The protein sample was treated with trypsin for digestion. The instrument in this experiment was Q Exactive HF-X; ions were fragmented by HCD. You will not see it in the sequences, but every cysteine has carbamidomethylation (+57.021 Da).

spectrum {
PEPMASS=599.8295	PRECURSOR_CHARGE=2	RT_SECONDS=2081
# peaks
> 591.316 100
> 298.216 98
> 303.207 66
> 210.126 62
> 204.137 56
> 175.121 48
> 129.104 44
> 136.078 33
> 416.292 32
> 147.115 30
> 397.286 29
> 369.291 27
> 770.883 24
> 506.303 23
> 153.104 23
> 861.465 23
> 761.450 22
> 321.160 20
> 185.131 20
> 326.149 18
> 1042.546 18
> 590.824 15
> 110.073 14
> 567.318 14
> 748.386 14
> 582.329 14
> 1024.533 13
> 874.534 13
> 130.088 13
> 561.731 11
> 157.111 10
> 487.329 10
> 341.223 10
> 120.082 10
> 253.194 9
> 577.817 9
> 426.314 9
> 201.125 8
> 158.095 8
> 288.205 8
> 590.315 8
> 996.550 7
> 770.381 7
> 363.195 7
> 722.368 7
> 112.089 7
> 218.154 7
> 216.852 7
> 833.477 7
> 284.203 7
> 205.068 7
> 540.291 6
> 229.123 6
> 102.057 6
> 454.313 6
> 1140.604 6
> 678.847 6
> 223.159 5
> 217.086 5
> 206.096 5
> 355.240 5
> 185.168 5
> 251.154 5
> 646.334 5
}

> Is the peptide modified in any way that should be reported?
No, none.

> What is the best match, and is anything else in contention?
RGNVYTGLYR
Est. probability: 99%

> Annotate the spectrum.
ion	m/z
y1	175.121
y9	1042.546
b5	590.315
b7	748.386
b8	861.465
b9	1024.533
y1-H2O	157.111
y1-NH3	158.095
y2-NH3	321.160
a8	833.477
precursor-H2O^2	590.824
precursor-NH3^2	591.316
imm(R-NH3)	112.089
imm(Y)	136.078